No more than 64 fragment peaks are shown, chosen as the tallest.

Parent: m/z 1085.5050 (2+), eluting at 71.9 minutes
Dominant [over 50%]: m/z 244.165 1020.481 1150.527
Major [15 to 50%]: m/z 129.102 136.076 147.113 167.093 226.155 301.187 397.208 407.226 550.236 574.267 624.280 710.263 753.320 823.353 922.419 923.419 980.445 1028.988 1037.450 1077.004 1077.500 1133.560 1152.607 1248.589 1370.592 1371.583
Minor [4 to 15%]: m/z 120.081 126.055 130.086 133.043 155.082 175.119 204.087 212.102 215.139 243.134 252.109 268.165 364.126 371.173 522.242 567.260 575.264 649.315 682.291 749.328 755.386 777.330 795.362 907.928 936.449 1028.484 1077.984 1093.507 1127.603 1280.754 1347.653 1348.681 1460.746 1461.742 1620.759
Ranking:
#1 NPSGH(+57.02)C(+57.02)LVDLPGLEGC(+57.02)YPK, probability 0.90
Modified residues: carbamidomethylation on H5, carbamidomethylation on C6 and carbamidomethylation on C16 | Molecular formula: C93H144N26O30S2 | Intensity explained: 72% | Backbone bonds with an ion: 17 of 18 | Neutral mass: 2168.995 Da | Residues whose order the peaks leave open: G12-L13
Peak assignments:
y2	244.165
y9	1020.481
b10	1150.527
y5	624.280
b9	1037.450
p-NH3^2+ M+1	1077.500
y10	1133.560
y8	923.419
y2-H2O	226.155
y1-H2O	129.102
b5	550.236
y3	407.226
y1	147.113
b6	710.263
b7	823.353
immonium Y	136.076
b8	922.419
p-NH3^2+	1077.004
y18^2+ M+1	1028.988
internal PGLE	397.208
y11	1248.589
y6	753.320
y4	567.260
a5	522.242
y12	1347.653
internal LE	243.134
immonium C(cam)	133.043
y13 M+1	1461.742
y1-NH3	130.086
y15^2+	907.928
y13	1460.746
internal PG	155.082
y18^2+	1028.484
y16^2+	936.449
b2	212.102
internal LPG	268.165
y14	1620.759
internal GH(+57.02)	252.109
internal LE-CO	215.139

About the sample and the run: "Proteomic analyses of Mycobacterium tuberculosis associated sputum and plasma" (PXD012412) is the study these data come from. Species in the dataset: Mycobacterium tuberculosis and Homo sapiens. Recorded for this sample: extract: FASP tryptic digest. Digestion was done with trypsin. Measured on Q Exactive (HCD).